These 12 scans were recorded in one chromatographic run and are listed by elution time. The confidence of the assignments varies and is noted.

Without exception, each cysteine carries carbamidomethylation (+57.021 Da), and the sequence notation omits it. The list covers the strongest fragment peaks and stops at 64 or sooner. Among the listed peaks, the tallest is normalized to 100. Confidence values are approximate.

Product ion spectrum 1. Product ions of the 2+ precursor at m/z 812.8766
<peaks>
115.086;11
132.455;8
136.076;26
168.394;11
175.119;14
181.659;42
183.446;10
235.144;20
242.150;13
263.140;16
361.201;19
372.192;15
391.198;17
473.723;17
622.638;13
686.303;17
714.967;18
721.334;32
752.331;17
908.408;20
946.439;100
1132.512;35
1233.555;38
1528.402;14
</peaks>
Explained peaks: y1 +R (175.119), y2 +W (361.201), y6 (721.334), y8 +PQ (946.439), y8++ (473.723), y10 +GE (1132.512), y11 +T (1233.555), b2 +VY (263.140), b3 +Q (391.198), a2 (235.144), imm(Y) (136.076)
What it could be:
1. VYQTGEPQSGSEWR via the M+1 peak, very strong
Molecular formula: C70H102N20O25
Monoisotopic mass: 1622.7325 Da
Matched intensity: 61%
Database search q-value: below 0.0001
Source protein: Multidomain regulatory protein Rv1364c (Rv1364c, P9WLZ7)
Precursor neutral mass: 1623.739 Da (M+1 peak)
Stretches of unproven order: V1-Y2, G5-E6, P7-Q8, S9-E12

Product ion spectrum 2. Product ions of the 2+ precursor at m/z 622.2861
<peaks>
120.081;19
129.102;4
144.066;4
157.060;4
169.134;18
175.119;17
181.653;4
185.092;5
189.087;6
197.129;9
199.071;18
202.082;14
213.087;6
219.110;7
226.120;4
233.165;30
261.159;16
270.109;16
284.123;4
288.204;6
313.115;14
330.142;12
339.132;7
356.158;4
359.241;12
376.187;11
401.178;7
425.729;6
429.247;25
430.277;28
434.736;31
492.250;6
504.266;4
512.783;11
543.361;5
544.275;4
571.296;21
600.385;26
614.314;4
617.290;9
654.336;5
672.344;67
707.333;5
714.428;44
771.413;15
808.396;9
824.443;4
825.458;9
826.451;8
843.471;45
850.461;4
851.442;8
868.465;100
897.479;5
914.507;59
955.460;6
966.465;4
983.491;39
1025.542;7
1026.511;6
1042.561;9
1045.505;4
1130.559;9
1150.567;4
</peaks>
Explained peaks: y2 +NK (261.159), y4 +PA (429.247), y5 +D (544.275), y6 +Y (707.333), y7 +T (808.396), y8 +F (955.460), y9 +A (1026.511), y1-H2O (129.102), b2-H2O (199.071), b3-H2O (270.109), a2 (189.087), imm(F) (120.081)
What it could be:
1. DTAFTYDPANK via the M+1 peak, strong
Molecular formula: C55H79N13O20
Monoisotopic mass: 1241.5564 Da
Matched intensity: 14%
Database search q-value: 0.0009
Source protein: CRISPR system endoribonuclease Csm6 (csm6, P71635)
Precursor neutral mass: 1242.558 Da (M+1 peak)
Stretches of unproven order: D1-T2, P8-A9, N10-K11

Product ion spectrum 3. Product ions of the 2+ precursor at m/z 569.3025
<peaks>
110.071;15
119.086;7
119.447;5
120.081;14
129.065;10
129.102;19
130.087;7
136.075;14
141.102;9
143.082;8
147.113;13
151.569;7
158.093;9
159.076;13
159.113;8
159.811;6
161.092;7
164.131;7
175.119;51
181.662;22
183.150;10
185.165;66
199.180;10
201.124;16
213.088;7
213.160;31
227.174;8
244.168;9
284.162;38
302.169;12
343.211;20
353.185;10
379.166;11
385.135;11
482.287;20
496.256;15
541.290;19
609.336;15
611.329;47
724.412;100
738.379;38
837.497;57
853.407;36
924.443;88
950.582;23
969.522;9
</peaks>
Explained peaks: y1 +R (175.119), y4 +ASY (496.256), y5 +L (609.336), y6 +E (738.379), y7 +D (853.407), y8 +A (924.443), b2 +VL (213.160), y1-NH3 (158.093), a2 (185.165), imm(Y) (136.075)
What it could be:
1. VLADELASYR via the M+1 peak, very strong
Molecular formula: C50H81N13O17
Monoisotopic mass: 1135.5873 Da
Matched intensity: 37%
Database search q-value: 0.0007
Source protein: Phosphoribosyltransferase domain-containing protein (Rv2143, O06232)
Precursor neutral mass: 1136.590 Da (M+1 peak)
Stretches of unproven order: V1-L2, A7-Y9

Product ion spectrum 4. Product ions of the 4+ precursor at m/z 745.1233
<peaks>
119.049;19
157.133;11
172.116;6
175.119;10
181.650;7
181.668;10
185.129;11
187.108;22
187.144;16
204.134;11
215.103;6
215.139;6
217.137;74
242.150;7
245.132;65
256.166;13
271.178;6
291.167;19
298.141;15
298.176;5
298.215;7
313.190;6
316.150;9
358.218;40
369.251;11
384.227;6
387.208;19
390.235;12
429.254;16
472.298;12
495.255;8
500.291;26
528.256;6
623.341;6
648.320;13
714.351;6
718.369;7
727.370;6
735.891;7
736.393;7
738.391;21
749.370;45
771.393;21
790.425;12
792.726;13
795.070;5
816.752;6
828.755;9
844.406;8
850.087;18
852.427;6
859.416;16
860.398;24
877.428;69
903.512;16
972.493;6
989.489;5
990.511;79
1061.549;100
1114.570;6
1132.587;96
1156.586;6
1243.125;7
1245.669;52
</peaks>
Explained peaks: y1 +R (175.119), y4 +HTD (528.256), y6 +PI (738.391), y7 +N (852.427), y8 +H (989.489), y8++ (495.255), y21+++ (792.726), y23+++ +TA (850.087), b2 +DV (215.103), b3 +T (316.150), b3-H2O (298.141), b12-NH3++ (648.320), a2 (187.108)
What it could be:
1. DVTITAPVDM(+15.99)RPFAVVSGDHNPIHTDR via the M+1 peak, strong
Molecular formula: C128H202N38O42S
Monoisotopic mass: 2975.4560 Da
Matched intensity: 12%
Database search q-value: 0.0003
Source protein: Probable fatty acid synthase Fas (Fatty acid synthetase) (fas, P95029)
Precursor neutral mass: 2976.464 Da (M+1 peak)
Stretches of unproven order: D1-V2, T5-A6, P7-D19, P22-I23, H24-D26

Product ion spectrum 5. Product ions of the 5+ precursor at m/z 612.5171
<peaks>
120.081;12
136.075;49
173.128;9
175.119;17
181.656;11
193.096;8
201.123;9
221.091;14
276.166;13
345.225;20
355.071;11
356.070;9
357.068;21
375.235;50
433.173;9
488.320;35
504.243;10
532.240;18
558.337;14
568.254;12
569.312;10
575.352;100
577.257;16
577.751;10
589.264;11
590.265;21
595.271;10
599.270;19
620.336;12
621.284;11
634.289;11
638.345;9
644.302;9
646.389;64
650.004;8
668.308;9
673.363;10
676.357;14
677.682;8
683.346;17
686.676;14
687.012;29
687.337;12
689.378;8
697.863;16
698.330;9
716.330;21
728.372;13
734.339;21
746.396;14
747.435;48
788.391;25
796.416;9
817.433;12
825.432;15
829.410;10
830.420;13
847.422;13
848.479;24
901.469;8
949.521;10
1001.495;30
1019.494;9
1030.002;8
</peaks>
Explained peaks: y1 +R (175.119), y3 +AV (345.225), y6 +GGV (558.337), y7 +D (673.363), y8 +D (788.391), y9 +L (901.469), b7 (683.346), b8 +F (830.420), b20+++ (686.676), imm(F) (120.081), b20+++ 13C (687.012)
What it could be:
1. DRGSPVAFVVEGVHAHDVGQVLDDGGVAVR via the M+1 peak, strong
Molecular formula: C132H209N41O43
Monoisotopic mass: 3056.5428 Da
Matched intensity: 16%
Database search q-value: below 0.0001
Source protein: Probable cysteine desulfurase (csd, P9WQ69)
Precursor neutral mass: 3057.549 Da (M+1 peak)
Stretches of unproven order: D1-A7, V9-Q20, G25-V27, A28-V29

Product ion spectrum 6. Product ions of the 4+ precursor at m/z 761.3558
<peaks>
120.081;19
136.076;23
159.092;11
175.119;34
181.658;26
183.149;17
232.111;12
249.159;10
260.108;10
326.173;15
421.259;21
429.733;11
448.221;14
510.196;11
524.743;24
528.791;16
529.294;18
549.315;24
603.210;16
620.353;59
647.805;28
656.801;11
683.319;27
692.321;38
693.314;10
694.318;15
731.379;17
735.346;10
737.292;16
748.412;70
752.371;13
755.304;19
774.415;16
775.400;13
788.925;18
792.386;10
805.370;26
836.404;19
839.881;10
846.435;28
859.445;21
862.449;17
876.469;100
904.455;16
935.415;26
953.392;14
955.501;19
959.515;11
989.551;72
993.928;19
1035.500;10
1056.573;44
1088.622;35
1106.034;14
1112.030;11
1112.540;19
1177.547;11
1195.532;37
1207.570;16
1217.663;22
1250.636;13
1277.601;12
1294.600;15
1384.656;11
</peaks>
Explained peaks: y3 +WDK (448.221), y7 (846.435), y8 +L (959.515), y9 +P (1056.573), y9++ (528.791), b7 (836.404), b11++ (656.801), b12++ +A (692.321), b14++ +PE (805.370), b11-H2O (1294.600), b11-H2O++ (647.805), b12-H2O++ (683.319), a2 (249.159), internal DPL (326.173), internal PECTD (603.210), imm(Y) (136.076), imm(W) (159.092), y9++ 13C (529.294)
What it could be:
1. LYVDHAHPEYSAPECTDPLDAVIWDK via the M+1 peak, strong
Molecular formula: C137H197N33O44S
Monoisotopic mass: 3040.3913 Da
Matched intensity: 27%
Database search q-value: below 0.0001
Source protein: Pup deamidase/depupylase (dop, P9WNU9)
Precursor neutral mass: 3041.394 Da (M+1 peak)
Stretches of unproven order: L1-H7, P8-S11, P13-E14, C15-D17, D20-I23, W24-K26

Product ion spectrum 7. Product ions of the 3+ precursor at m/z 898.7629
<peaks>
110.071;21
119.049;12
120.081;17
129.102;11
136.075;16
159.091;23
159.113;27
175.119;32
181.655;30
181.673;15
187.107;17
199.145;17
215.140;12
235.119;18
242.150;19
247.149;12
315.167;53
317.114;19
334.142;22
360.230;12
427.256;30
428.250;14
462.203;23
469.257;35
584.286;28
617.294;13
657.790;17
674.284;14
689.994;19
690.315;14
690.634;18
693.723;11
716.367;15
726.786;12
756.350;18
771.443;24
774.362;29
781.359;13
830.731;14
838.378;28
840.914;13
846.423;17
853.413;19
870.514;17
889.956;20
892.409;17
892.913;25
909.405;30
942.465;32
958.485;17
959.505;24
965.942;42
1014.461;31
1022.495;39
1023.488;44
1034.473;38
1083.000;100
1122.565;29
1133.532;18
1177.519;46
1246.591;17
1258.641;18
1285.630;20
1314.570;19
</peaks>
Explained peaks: y1 +R (175.119), y3 +FF (469.257), y4 +D (584.286), y8 (1014.461), y9 +Y (1177.519), y10 +H (1314.570), y10++ (657.790), y15++ (892.409), y16++ +F (965.942), y17++ +H (1034.473), y18++ +P (1083.000), y19++ +T (1133.532), b2 +SV (187.107), b3 +Q (315.167), b4 +L (428.250), a2 (159.113), imm(H) (110.071), imm(F) (120.081), imm(Y) (136.075), y15++ 13C (892.913)
What it could be:
1. SVQLTPHFGNVQAHYDLSDDFFR via the M+1 peak, very strong
Molecular formula: C122H173N33O37
Monoisotopic mass: 2692.2670 Da
Matched intensity: 41%
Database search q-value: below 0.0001
Source protein: Cyclopropane mycolic acid synthase 3 (pcaA, P9WPB3)
Precursor neutral mass: 2693.267 Da (M+1 peak)
Stretches of unproven order: S1-V2, G9-A13, D16-D19

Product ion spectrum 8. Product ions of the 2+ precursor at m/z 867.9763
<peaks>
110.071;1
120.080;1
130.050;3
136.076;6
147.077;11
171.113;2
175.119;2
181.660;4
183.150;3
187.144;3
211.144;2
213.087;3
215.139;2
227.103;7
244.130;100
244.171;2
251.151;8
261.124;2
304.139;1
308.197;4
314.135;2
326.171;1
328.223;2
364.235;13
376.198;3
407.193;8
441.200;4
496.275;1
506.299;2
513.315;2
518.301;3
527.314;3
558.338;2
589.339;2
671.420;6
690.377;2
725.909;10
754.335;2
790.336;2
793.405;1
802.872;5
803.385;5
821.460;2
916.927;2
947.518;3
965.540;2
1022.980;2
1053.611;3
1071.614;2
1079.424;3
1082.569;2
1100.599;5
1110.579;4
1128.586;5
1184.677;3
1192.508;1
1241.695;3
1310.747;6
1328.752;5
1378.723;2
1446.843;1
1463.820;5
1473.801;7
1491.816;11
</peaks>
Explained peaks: y1 +Q (147.077), y2 +P (244.130), y3 +Y (407.193), b2 +LH (251.151), b3 +L (364.235), b5 +PP (558.338), b6 +L (671.420), b10 (1071.614), b13 +IGS (1328.752), b14 +Y (1491.816), y1-NH3 (130.050), y2-NH3 (227.103), b10-H2O (1053.611), b10-H2O++ (527.314), b13-H2O (1310.747), b14-H2O (1473.801), a14 (1463.820), internal IG (171.113), internal LP-CO (183.150), internal TI-CO (187.144), internal LP (211.144), internal TI (215.139), internal YP (261.124), internal LPP (308.197), internal PPLPT (506.299), imm(H) (110.071), imm(Y) (136.076)
What it could be:
1. LHLPPLPTTTIGSYPQ, very strong
Molecular formula: C81H127N19O23
Monoisotopic mass: 1733.9352 Da
Matched intensity: 69%
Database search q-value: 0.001
Source protein: 5-methyltetrahydropteroyltriglutamate--homocysteine methyltransferase (metE, P9WK07)
Precursor neutral mass: 1733.938 Da
Stretches of unproven order: L1-H2, P7-T10, I11-S13

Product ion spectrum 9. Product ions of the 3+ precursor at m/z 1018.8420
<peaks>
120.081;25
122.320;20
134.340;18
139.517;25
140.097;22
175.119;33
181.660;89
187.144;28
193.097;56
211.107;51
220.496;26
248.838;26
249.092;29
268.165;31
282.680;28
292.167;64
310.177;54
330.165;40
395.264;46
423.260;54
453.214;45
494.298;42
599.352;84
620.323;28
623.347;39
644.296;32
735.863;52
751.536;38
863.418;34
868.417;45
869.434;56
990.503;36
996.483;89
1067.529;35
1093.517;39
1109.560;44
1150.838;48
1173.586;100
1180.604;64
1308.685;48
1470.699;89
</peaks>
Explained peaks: y1 +R (175.119), y3 +YD (453.214), y7 (868.417), y8 +Q (996.483), y9 +I (1109.560), y10 +A (1180.604), b3 +TLD (330.165), a2 (187.144)
What it could be:
1. TLDMWATALEANKDQAIAIQSQTVYDR via the M+2 peak, strong
Molecular formula: C132H210N36O45S
Monoisotopic mass: 3051.4971 Da
Matched intensity: 21%
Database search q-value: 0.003
Source protein: Cyclopropane mycolic acid synthase 3 (pcaA, P9WPB3)
Precursor neutral mass: 3053.504 Da (M+2 peak)
Stretches of unproven order: T1-D3, M4-I17, S21-V24, Y25-D26

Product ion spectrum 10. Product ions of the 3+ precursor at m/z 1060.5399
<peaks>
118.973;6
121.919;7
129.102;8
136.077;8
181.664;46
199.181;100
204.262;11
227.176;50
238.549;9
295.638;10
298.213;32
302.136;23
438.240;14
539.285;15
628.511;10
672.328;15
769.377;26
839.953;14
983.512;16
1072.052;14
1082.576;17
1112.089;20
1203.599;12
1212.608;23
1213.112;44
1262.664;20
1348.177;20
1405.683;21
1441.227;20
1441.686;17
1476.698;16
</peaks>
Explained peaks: y4 (438.240), y5 +T (539.285), y7 +TE (769.377), y9 +TI (983.512), y10 +V (1082.576), y22++ (1212.608), y25++ +GDV (1348.177), y26++ +D (1405.683), y27++ +A (1441.227), y28++ +A (1476.698), b2 +II (227.176), b3 +A (298.213), y1-H2O (129.102), y22-H2O++ (1203.599), a2 (199.181), internal DVS (302.136), imm(Y) (136.077), y22++ 13C (1213.112)
What it could be:
1. IIAADGDVSDEDLIAREDVVVTITETGYAK via the M+1 peak, strong
Molecular formula: C137H224N34O52
Monoisotopic mass: 3177.5929 Da
Matched intensity: 70%
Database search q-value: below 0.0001
Source protein: DNA gyrase subunit A (gyrA, P9WG47)
Precursor neutral mass: 3178.598 Da (M+1 peak)
Stretches of unproven order: G6-V8, S9-V20, T22-I23, T24-E25, G27-K30

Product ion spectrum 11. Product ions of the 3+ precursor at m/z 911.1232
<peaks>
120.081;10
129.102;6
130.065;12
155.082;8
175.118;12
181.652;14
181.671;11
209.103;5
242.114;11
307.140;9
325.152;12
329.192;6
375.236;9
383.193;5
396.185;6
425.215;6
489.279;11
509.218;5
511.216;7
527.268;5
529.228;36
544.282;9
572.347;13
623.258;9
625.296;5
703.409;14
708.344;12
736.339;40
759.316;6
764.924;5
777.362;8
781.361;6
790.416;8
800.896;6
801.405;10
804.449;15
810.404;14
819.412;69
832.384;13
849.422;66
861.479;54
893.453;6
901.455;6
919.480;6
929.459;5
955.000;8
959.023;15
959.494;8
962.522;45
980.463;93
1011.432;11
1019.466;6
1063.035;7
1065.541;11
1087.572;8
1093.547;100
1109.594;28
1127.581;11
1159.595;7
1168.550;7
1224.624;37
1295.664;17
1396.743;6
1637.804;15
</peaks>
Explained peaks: y1 +R (175.118), y3 +SL (375.236), y4 +N (489.279), y6 +TL (703.409), y7 +T (804.449), y8 +G (861.479), y9 +T (962.522), y10 +F (1109.594), y11 +D (1224.624), y12 +A (1295.664), y16 (1637.804), y16++ (819.412), b2 +AH (209.103), b7 (623.258), b8 +L (736.339), b9 +L (849.422), b9++ (425.215), b10 +M (980.463), b11 +I (1093.547), y16-H2O++ (810.404), a8 (708.344), internal PG (155.082), internal PGS (242.114), internal PGSTAD (529.228), imm(F) (120.081)
What it could be:
1. AHGQDGGLLMIPGSTADFTGTTLNSLR via the M+1 peak, very strong
Molecular formula: C116H188N34O40S
Monoisotopic mass: 2729.3443 Da
Matched intensity: 70%
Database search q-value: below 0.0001
Source protein: Putative Rieske 2Fe-2S iron-sulfur protein Rv3818 (Rv3818, P9WH21)
Precursor neutral mass: 2730.348 Da (M+1 peak)
Stretches of unproven order: A1-H2, G3-G7, P12-T15, T22-L23, S25-L26

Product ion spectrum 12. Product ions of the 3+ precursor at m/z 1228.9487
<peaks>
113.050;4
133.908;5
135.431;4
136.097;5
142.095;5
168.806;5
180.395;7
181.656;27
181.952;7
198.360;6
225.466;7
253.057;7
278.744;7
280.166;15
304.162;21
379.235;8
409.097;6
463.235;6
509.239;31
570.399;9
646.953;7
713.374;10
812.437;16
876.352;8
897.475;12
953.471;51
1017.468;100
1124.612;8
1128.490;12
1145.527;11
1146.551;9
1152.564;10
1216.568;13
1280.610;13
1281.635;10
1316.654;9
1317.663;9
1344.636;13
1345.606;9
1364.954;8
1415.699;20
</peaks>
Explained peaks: y2 +ER (304.162), y9 (1017.468), y9++ (509.239), y10 +Q (1145.527), y11 +A (1216.568), y13 +GA (1344.636), b11 (1146.551), b13 +AV (1316.654), b14 +V (1415.699), y9-CH4SO (953.471), y10-NH3 (1128.490), y11-CH4SO (1152.564), b13 13C (1317.663)
What it could be:
1. AVLDYPLGDSDAVVPVTVMANVLGAAQPPAM(+15.99)SVDER via the M+1 peak, weak
Precursor neutral mass: 3683.824 Da (M+1 peak)

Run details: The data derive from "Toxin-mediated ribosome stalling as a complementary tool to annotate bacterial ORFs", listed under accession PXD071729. The sample is from Mycobacterium tuberculosis H37Rv. The protease here was trypsin. The spectra were recorded on Orbitrap Eclipse.